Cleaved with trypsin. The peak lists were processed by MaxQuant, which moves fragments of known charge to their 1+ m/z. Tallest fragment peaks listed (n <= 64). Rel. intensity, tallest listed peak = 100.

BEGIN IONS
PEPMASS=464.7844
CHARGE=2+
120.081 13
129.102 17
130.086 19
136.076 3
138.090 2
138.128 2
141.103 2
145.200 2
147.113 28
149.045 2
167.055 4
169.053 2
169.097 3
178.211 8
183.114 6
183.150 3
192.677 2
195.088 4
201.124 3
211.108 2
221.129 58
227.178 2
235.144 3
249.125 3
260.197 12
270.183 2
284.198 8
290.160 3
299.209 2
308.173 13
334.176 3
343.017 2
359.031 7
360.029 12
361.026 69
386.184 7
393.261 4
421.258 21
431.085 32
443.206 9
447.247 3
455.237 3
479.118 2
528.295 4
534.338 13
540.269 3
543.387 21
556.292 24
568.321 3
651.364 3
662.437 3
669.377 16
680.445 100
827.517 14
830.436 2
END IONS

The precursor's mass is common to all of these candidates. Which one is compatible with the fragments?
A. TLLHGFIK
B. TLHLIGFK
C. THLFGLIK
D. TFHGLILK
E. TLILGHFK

Candidate D: TFHGLILK. Count of matched b and y ions: 4 for A, 2 for B, 5 for C, 10 for D and 2 for E.

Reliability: confident, 99%
Ion assignments: 120.081 (immonium F) | 129.102 (y1-H2O) | 130.086 (y1-NH3) | 147.113 (y1) | 195.088 (int HG) | 221.129 (a2) | 227.178 (int LI) | 249.125 (b2) | 260.197 (y2) | 284.198 (int GLI) | 308.173 (int HGL) | 386.184 (b3) | 421.258 (int HGLI) | 443.206 (b4) | 528.295 (a5) | 543.387 (y5) | 556.292 (b5) | 651.364 (b6-H2O) | 669.377 (b6) | 680.445 (y6) | 827.517 (y7)